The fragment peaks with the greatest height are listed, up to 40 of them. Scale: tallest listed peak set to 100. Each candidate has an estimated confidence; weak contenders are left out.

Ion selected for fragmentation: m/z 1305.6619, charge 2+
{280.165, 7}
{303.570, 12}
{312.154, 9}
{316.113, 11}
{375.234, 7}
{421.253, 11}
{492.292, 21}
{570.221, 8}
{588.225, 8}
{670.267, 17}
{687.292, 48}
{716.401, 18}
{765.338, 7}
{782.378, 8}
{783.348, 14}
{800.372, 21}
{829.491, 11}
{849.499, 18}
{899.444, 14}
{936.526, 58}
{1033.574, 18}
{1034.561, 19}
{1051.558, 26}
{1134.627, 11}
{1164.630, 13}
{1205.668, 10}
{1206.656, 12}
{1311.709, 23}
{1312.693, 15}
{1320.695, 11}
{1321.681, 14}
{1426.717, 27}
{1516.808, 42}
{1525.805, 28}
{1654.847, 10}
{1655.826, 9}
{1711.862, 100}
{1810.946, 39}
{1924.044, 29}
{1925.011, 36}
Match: DAEASNVLVGEVDFLDSPFIAFVR
Assignment confidence: 0.99
Lower-ranked matches: nothing close
Modified residues: none
Molecular formula: C119H180N28O38
Monoisotopic mass: 2609.3013 Da
Precursor mass error: +3.0 ppm
Share of listed intensity explained: 63%
Cleavages seen: 15 of 23
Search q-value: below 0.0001
Order not shown by the fragments: D1-E3, A4-N6, P18-I20, F22-R24
Peak labels: 421.253 y3 | 492.292 y4 | 849.499 y7 | 936.526 y8 | 1051.558 y9 | 1164.630 y10 | 1311.709 y11 | 1426.717 y12 | 1525.805 y13 | 1654.847 y14 | 1711.862 y15 | 1810.946 y16 | 316.113 b3 | 588.225 b6 | 687.292 b7 | 800.372 b8 | 899.444 b9 | 570.221 b6-H2O | 670.267 b7-NH3 | 783.348 b8-NH3

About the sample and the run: The sample material stems from Bos taurus. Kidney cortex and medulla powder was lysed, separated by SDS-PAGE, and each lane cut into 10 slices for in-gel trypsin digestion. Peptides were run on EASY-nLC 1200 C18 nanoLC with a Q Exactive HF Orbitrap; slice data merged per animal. Conditions of this sample: strain: German Holstein; material: kidney cortex and medulla; medium: total mixed ration, 15% crude protein. Proteins were cut into peptides with trypsin. Instrument = Q Exactive HF.